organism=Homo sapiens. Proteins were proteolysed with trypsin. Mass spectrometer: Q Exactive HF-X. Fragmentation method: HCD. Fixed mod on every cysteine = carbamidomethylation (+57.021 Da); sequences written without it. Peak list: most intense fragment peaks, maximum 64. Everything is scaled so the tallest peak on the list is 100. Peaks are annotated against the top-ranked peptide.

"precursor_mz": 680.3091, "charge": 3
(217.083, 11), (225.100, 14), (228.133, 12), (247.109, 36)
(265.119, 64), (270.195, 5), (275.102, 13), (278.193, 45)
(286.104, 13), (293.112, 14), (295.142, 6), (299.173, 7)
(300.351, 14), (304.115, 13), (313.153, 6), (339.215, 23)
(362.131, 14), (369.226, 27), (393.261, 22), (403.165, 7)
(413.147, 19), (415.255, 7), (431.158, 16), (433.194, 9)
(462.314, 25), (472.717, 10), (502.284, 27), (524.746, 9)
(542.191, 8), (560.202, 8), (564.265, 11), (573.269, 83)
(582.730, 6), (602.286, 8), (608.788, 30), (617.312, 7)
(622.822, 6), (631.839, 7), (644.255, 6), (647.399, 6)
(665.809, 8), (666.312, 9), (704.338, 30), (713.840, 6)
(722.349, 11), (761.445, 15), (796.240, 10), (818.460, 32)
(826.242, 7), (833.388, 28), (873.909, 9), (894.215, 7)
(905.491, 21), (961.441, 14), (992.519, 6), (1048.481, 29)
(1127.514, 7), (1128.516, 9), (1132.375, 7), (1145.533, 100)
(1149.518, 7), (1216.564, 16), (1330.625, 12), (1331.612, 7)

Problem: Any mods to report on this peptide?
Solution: Yes. To report: a heavy SILAC label on R18.

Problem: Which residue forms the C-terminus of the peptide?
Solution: R (arginine).

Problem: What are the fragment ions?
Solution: 278.193 is y2 +PR[+6.0201] | 415.255 is y3 +H | 502.284 is y4 +S | 617.312 is y5 +D | 704.338 is y6 +S | 833.388 is y7 +E | 961.441 is y8 +Q | 1048.481 is y9 +S | 524.746 is y9++ | 1145.533 is y10 +P | 573.269 is y10++ | 1216.564 is y11 +A | 608.788 is y11++ | 1330.625 is y12 +N | 665.809 is y12++ | 722.349 is y13++ +L | 873.909 is y16++ +SSE | 293.112 is b2 +EY | 472.717 is y8-NH3++ | 1127.514 is y10-H2O | 1128.516 is y10-NH3 | 564.265 is y10-H2O++ | 713.840 is y13-NH3++ | 275.102 is b2-H2O | 362.131 is b3-H2O | 265.119 is a2 | 217.083 is int. SE | 225.100 is int. SH | 228.133 is int. LN | 286.104 is int. SSE-H2O | 295.142 is int. PSQ-H2O | 299.173 is int. LNA | 304.115 is int. SSE | 313.153 is int. PSQ | 644.255 is int. PSQESD | 666.312 is y12++ iso1

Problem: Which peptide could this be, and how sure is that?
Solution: EYSSELNAPSQESDSHPR[+6.0201]
Confidence: firm, 99%

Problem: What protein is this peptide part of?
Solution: RNA-binding protein 25 (RBM25, P49756), residues 217 to 234.

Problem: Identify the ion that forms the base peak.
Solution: The peak at m/z 1145.533 comes from y10, that is, the last 10 residues (PSQESDSHPR), charge 1+.